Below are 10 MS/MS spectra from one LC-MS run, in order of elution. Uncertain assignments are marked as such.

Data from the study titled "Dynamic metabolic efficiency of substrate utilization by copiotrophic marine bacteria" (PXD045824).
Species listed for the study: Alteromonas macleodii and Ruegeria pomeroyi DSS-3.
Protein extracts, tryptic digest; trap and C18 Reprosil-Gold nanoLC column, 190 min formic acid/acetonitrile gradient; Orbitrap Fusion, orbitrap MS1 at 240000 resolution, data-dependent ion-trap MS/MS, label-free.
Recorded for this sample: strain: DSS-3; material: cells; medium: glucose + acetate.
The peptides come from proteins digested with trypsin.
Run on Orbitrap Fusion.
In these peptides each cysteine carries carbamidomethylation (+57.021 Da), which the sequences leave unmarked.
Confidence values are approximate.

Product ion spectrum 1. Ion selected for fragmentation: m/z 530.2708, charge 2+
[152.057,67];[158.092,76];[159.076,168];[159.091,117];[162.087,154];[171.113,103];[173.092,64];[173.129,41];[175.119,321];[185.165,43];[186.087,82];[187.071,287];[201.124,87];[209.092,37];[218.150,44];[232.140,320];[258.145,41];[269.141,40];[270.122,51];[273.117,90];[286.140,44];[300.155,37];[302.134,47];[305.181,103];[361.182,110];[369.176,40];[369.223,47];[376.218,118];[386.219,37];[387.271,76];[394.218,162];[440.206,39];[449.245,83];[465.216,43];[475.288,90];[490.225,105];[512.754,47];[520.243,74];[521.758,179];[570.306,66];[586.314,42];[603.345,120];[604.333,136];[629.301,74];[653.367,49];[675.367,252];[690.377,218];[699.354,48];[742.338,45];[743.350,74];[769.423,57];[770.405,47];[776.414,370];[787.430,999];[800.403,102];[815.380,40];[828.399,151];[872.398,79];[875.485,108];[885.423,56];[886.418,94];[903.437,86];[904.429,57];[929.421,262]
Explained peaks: 175.119 -> y1 +R; 232.140 -> y2 +G; 361.182 -> y3 +E; 490.225 -> y4 +E; 171.113 -> b2 +LG; 699.354 -> b6; 828.399 -> b7 +E; 885.423 -> b8 +G; 158.092 -> y1-NH3; 629.301 -> y5-NH3; 815.380 -> y6-NH3; 872.398 -> y7-NH3; 929.421 -> y8-NH3; 465.216 -> y8-NH3++; 800.403 -> a7; 521.758 -> parent-NH3++; 159.091 -> imm. W
Best hit: LGGWREEGR, 0.90
Modified residues: none
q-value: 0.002
Source protein: DNA alkylation repair enzyme (SPO2691, Q5LQ05)
Species: Ruegeria pomeroyi
Probable co-eluting peptide: SGQPSSELVR (2+), giving 273.117 -> b3; 387.271 -> y3; 603.345 -> y5; 690.377 -> y6; 787.430 -> y7

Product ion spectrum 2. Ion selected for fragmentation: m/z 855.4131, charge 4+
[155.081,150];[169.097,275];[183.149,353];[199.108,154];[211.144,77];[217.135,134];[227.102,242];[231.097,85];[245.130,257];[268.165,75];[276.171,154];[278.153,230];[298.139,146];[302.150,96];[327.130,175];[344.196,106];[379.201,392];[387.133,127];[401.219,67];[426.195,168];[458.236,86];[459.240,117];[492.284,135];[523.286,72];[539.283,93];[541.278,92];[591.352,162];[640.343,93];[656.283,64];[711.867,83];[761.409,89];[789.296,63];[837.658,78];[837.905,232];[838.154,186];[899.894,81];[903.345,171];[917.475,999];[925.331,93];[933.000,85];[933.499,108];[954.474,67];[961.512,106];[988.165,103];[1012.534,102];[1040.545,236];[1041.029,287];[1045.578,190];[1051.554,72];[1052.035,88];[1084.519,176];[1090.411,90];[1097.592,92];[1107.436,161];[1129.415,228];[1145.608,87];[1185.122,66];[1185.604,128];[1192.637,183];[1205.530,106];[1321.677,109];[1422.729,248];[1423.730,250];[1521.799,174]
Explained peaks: no assignments
Best hit: no peptide assigned

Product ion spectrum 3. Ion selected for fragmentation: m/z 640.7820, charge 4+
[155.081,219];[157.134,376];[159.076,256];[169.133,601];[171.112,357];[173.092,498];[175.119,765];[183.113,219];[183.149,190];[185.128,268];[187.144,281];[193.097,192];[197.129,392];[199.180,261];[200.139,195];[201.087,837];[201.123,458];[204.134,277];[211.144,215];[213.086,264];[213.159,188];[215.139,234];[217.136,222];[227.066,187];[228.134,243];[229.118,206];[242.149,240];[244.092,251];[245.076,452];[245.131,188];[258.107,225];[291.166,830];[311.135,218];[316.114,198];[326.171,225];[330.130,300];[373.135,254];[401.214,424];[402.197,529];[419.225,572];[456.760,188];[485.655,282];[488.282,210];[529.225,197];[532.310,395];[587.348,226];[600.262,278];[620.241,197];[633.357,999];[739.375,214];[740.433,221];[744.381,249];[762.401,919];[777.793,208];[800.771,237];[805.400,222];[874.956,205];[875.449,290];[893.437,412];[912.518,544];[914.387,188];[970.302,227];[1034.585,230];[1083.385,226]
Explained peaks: no assignments
Best hit: no reliable match

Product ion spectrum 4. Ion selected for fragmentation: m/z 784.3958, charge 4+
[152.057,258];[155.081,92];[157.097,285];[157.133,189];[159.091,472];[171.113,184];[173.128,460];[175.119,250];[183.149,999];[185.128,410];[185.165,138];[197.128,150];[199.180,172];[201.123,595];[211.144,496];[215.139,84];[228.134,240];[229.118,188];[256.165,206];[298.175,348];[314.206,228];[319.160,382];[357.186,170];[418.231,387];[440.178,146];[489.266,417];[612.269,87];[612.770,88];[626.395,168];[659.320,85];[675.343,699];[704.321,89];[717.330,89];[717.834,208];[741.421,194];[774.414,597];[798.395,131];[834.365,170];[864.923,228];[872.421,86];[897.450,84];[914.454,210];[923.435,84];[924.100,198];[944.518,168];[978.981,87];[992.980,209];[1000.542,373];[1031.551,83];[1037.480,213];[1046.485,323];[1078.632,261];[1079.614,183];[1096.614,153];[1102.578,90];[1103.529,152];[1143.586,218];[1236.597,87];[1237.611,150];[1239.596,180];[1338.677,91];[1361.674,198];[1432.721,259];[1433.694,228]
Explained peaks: no assignments
Best hit: no reliable match
A peptide near this m/z would explain some peaks: GVPISPFDGHGQPYHIAGSDASGIVWAVGDK (4+), giving 157.097 -> b2; 319.160 -> y3; 418.231 -> y4; 489.266 -> y5; 675.343 -> y6; 774.414 -> y7; 944.518 -> y9; 1031.551 -> y10; 1361.674 -> y14

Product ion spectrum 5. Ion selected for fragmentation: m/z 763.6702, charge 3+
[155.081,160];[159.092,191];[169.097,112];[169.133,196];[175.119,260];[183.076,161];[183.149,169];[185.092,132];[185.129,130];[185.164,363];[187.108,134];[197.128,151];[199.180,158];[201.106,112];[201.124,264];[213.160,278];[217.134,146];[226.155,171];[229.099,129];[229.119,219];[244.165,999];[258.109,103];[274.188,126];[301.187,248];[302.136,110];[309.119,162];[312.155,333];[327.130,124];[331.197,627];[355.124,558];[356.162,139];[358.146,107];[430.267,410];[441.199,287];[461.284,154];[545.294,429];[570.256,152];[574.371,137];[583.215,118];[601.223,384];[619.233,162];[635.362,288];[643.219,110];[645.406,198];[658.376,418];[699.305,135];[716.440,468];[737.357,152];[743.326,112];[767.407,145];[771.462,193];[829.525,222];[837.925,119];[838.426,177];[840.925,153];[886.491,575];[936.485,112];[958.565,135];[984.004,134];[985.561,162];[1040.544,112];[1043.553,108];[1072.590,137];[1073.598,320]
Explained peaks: no assignments
Best hit: unknown

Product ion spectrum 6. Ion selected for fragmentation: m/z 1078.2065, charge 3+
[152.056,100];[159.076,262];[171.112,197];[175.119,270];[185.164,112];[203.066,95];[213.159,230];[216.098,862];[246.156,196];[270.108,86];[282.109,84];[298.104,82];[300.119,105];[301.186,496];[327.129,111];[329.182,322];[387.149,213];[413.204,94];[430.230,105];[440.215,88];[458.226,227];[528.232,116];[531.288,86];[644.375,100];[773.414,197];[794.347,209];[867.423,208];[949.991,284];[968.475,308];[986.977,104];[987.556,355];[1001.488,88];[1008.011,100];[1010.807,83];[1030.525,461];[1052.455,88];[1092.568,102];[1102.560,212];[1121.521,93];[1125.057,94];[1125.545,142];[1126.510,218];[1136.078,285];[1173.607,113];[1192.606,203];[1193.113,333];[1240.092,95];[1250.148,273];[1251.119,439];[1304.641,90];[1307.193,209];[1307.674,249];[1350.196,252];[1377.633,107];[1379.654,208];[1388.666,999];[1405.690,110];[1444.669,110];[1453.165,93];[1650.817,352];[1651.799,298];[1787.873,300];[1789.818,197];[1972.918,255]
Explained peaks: no assignments
Best hit: none found

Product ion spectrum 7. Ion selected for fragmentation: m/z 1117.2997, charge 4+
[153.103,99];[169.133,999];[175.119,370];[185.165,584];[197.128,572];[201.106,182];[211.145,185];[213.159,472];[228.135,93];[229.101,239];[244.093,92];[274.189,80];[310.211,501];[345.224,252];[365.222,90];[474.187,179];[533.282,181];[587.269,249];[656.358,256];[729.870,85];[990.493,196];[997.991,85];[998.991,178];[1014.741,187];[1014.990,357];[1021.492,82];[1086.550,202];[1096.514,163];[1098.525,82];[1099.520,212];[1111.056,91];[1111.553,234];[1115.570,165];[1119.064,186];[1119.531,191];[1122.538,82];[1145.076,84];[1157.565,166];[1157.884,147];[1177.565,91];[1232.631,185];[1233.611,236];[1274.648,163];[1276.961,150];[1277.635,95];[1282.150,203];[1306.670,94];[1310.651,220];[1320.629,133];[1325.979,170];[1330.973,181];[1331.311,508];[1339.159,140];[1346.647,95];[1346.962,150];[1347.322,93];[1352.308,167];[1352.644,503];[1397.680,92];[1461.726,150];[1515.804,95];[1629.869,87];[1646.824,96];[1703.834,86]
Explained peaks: no assignments
Best hit: none found

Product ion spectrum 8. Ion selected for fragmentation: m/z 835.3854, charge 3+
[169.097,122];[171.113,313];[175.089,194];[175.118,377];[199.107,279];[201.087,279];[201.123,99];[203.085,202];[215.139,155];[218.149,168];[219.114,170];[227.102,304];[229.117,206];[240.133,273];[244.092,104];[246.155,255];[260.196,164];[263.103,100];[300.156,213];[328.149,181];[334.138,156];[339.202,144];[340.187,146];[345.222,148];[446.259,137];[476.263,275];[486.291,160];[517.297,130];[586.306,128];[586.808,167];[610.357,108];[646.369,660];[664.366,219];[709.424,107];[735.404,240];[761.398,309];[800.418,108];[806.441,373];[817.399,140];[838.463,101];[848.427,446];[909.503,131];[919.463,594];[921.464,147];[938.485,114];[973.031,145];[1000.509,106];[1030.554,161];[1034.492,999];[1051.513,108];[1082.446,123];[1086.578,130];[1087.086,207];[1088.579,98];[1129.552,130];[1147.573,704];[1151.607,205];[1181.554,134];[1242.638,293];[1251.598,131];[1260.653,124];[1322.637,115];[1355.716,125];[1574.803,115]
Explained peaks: no assignments
Best hit: none found
A peptide near this m/z would explain some peaks: IEKPAAVEAFDAILDASDGIMVAR (3+), giving 175.118 -> y1; 246.155 -> y2; 345.222 -> y3; 476.263 -> y4; 610.357 -> b6; 646.369 -> y6; 709.424 -> b7; 761.398 -> y7; 838.463 -> b8; 848.427 -> y8; 909.503 -> b9; 919.463 -> y9; 1034.492 -> y10; 1147.573 -> y11; 1242.638 -> b12; 1355.716 -> b13

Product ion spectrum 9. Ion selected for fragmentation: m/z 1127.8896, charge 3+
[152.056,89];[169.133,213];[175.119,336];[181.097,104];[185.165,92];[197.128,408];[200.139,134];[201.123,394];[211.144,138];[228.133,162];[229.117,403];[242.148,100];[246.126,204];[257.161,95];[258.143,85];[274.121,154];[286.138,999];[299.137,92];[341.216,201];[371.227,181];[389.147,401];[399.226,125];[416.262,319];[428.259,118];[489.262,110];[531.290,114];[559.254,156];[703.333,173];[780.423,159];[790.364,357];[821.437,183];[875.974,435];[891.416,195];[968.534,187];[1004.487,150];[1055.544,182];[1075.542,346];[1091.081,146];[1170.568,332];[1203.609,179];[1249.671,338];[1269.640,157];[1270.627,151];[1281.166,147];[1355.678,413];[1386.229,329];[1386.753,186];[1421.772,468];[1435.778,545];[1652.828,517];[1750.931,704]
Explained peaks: no assignments
Best hit: unidentified

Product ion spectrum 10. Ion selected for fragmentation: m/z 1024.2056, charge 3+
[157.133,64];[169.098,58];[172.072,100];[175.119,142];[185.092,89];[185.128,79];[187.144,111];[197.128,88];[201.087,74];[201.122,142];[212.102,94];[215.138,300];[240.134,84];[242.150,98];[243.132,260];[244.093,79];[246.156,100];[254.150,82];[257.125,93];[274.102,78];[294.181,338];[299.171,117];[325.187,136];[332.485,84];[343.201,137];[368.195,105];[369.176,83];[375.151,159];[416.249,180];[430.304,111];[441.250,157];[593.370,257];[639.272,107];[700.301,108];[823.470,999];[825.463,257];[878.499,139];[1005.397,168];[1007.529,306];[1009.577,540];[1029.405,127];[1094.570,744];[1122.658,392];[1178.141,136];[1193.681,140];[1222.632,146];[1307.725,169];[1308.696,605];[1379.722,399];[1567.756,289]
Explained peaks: no assignments
Best hit: no peptide assigned